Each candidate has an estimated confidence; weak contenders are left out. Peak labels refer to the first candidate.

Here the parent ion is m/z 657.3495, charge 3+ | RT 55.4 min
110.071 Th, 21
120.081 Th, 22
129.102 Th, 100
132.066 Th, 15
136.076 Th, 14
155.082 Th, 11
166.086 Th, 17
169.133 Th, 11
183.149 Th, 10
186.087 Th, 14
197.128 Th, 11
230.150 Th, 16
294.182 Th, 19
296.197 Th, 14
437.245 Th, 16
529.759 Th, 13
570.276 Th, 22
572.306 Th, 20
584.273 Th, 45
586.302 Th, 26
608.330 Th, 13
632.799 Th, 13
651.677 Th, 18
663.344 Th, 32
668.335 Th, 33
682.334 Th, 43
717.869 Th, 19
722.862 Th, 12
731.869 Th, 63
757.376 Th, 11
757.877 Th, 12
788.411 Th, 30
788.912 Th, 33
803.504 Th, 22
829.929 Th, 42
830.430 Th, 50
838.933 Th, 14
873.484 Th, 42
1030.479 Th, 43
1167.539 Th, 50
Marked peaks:
- y1+ +F, 166.086
- y2+ +K, 294.182
- y7+, 803.504
- b9+, 1030.479
- b10+ +H, 1167.539
- b10++, 584.273
- b11++ +P, 632.799
- b12++ +V, 682.334
- b13++ +V, 731.869
- b14++ +L, 788.411
- b15++ +T, 838.933
- b6-H2O+, 668.335
- b13-H2O++, 722.862
- b15-H2O++, 829.929
- parent-NH3+++, 651.677
- int(PV-CO), 169.133
- int(PV), 197.128
- int(TK), 230.150
- int(PVV), 296.197
- H immonium, 110.071
- F immonium, 120.081
- b14++ isotope, 788.912
- b15-H2O++ isotope, 830.430
Interpretation: EEATRVSQEHPVVLTKF
Match probability: 99%
Could also be: n/a
Molecular formula: C87H140N24O28 | Calculated monoisotopic mass: 1969.0269 Da | Error: -0.1 ppm | Share of listed intensity explained: 62% | Backbone bonds with an ion: 8 of 16 | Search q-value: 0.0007 | Protein match: Carbamoyl-phosphate synthase [ammonia], mitochondrial (CPS1, P31327) | Organism: Homo sapiens | Observed mass: 1969.027 Da | Order not shown by the fragments: E1-E9

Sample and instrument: Origin (species): Homo sapiens. The sample: extract: HLA-I bound peptides (immunoprecipitation). The analysis was done without digesting the sample with a protease. Instrument: Orbitrap Fusion Lumos, HCD.